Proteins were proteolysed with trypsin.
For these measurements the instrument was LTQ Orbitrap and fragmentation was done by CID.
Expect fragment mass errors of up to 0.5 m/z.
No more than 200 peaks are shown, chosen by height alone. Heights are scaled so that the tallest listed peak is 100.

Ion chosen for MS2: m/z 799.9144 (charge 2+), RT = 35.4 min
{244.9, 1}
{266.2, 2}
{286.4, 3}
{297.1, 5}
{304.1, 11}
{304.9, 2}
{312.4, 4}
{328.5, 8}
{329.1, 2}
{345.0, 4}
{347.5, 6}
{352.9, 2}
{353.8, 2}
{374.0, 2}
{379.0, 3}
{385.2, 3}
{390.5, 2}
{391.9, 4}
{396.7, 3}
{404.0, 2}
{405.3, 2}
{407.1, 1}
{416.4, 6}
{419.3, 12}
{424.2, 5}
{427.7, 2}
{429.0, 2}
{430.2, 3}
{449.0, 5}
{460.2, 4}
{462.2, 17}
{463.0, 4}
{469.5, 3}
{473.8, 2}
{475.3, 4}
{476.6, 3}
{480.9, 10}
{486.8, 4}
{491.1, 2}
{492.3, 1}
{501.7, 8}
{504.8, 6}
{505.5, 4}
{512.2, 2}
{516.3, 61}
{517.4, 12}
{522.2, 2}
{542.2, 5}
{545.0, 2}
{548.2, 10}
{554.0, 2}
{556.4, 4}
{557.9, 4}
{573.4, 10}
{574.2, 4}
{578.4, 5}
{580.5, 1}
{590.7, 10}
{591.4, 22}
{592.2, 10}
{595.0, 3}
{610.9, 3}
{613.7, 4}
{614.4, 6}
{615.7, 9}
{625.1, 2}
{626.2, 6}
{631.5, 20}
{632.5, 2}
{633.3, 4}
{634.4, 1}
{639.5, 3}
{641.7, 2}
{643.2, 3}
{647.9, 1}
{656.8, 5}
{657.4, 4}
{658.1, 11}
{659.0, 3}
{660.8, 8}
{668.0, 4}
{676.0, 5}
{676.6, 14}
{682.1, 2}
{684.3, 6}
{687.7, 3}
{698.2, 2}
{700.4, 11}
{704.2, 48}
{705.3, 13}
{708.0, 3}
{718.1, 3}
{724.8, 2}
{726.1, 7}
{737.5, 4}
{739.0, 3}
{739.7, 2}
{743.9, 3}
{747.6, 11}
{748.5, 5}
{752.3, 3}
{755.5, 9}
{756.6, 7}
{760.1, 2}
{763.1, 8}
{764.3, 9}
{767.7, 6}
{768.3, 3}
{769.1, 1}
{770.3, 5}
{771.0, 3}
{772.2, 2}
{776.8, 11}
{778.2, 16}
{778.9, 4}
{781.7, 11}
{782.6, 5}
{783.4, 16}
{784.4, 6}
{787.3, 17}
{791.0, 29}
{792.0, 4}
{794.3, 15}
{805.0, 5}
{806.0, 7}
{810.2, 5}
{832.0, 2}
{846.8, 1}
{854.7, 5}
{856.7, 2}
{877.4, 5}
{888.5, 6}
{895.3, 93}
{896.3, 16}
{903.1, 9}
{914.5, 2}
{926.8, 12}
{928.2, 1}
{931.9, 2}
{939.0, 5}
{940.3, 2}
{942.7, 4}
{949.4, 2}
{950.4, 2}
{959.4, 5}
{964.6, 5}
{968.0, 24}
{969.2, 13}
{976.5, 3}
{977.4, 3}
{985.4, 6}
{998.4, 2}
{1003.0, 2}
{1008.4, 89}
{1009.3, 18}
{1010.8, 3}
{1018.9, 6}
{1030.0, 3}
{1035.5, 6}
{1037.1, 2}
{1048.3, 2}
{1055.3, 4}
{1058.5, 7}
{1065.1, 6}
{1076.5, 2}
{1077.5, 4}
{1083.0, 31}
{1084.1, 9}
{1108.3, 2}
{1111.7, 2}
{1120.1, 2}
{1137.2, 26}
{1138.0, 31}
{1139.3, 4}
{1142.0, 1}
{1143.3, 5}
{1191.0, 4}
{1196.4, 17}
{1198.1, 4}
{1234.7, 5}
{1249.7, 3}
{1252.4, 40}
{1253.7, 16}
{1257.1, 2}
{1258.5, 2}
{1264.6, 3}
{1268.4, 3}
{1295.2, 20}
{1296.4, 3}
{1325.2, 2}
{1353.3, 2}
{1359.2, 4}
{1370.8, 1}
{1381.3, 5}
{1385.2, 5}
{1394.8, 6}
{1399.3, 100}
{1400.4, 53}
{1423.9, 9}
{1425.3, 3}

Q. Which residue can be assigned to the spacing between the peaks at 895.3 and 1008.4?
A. The gap amounts to 113.1; the matching residue is leucine or isoleucine (L/I) at residue mass 113.1.

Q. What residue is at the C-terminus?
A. That is arginine (R).

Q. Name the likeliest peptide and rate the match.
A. AKFDEITYDLVER, very strong, 99%

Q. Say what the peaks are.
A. 304.1 -> y2 | 462.2 -> b4 | 463.0 -> b4 M+1 | 516.3 -> y4 | 517.4 -> y4 M+1 | 700.4 -> y11++ | 704.2 -> b6 | 705.3 -> b6 M+1 | 764.3 -> y12++ | 787.3 -> b7-H2O | 791.0 -> prec-H2O++ | 794.3 -> y6 | 895.3 -> y7 | 896.3 -> y7 M+1 | 1008.4 -> y8 | 1009.3 -> y8 M+1 | 1196.4 -> b10 | 1252.4 -> y10 | 1399.3 -> y11 | 1400.4 -> y11 M+1

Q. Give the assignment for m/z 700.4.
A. m/z 700.4 is identified as y11++, representing the last 11 residues (FDEITYDLVER), charge 2+.

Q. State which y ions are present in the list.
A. y2, y4, y6, y7, y8, y10, y11 and y12.

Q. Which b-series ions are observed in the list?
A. b4, b6 and b10.